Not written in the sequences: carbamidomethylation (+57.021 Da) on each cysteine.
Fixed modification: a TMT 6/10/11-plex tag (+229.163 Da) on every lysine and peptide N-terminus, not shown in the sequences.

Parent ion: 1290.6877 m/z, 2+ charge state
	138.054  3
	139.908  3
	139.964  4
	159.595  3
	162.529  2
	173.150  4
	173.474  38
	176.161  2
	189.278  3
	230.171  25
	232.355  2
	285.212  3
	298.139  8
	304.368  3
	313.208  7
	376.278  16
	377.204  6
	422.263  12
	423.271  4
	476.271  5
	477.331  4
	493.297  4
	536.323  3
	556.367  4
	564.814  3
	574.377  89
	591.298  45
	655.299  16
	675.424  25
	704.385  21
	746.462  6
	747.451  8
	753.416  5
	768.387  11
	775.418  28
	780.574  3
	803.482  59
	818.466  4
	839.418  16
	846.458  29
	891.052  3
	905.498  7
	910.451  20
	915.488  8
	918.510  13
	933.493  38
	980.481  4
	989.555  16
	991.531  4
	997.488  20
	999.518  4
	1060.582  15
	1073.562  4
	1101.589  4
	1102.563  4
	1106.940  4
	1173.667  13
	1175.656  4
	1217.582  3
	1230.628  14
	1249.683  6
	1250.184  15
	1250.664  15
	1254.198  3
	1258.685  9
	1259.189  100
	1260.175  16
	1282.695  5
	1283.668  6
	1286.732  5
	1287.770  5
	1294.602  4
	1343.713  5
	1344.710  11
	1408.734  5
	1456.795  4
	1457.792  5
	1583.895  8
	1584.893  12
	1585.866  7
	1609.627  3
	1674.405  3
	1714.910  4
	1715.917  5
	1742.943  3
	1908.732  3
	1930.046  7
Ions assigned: cleaved tag (230.171); internal-PAE (298.139); y1 (376.278); b1 (377.204); b2-CH4SO (476.271); y2 (477.331); y3-H2O (556.367); y3 (574.377); b3-CH4SO (591.298); b3 (655.299); y4 (675.424); b4-CH4SO (704.385); y5 (746.462); b4 (768.387); b5-CH4SO (775.418); y6 (803.482); b5 (839.418); b6-CH4SO (846.458); b6 (910.451); y7 (918.510); b7-CH4SO (933.493); y8 (989.555); b7 (997.488); y9 (1060.582); y10 (1173.667); b10-CH4SO (1230.628); prec-CH4SO++ (1258.685); y11 (1286.732); b10 (1294.602); b11-CH4SO (1343.713); b12-CH4SO (1456.795); b12-CH4SO iso1 (1457.792); y14 (1583.895); y14 iso1 (1584.893)
Likeliest peptide: M(ox)YDLAASPAEILAADGATPTK - 99%
Modified residues: oxidation on M1; Theoretical neutral mass: 2579.3559 Da; Precursor error: +1.9 ppm; Backbone bonds with an ion: 17 of 20; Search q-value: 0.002; Neutral mass: 2579.361 Da; Residues the ladder does not order: Y2-D3, P8-E10

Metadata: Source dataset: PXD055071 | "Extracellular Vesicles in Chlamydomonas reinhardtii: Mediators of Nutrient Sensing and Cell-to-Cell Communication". The sample comes from Chlamydomonas reinhardtii. Experimental condition: material: extracellular vesicles from culture medium. Digestion was done with trypsin. Which instrument and fragmentation? Orbitrap Fusion and HCD.